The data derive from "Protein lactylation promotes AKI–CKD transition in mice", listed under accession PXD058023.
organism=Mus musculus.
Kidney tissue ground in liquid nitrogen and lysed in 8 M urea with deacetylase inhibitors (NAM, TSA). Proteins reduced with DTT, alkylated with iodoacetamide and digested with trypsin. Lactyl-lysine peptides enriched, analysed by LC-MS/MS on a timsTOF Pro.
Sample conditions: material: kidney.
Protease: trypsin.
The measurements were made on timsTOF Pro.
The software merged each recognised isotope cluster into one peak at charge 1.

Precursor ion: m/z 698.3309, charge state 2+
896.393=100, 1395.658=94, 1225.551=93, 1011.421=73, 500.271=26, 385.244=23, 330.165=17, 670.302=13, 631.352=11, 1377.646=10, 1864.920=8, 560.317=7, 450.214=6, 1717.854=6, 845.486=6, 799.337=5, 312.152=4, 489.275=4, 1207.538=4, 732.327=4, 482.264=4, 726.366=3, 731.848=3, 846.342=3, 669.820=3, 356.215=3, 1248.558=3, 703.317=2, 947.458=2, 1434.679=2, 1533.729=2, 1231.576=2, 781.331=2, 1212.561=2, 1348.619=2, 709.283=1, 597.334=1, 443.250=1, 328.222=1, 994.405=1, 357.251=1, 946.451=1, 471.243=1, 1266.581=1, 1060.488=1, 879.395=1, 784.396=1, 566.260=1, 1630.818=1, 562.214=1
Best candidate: GIK[hydroxyisobutyryl]DPEGYFHF
Certainty: 90%
Formula: C67H90N14O19 | Calculated mass: 1394.6507 Da | Precursor error: -2.4 ppm | Matched intensity: 83% | Bond coverage: 7 of 10 | Specificity: one end was not made by the enzyme
Assigned peaks:
328.222	int IK[hydroxyisobutyryl]
330.165	int K[hydroxyisobutyryl]D
357.251	a3
385.244	b3
443.250	int IK[hydroxyisobutyryl]D
450.214	y3
482.264	b4-H2O
500.271	b4
669.820	y10²⁺
670.302	y5
726.366	b6
781.331	y6-H2O
799.337	y6
896.393	y7
946.451	b8
1011.421	y8
1207.538	y9-H2O
1212.561	b10-H2O
1225.551	y9
1395.658	prec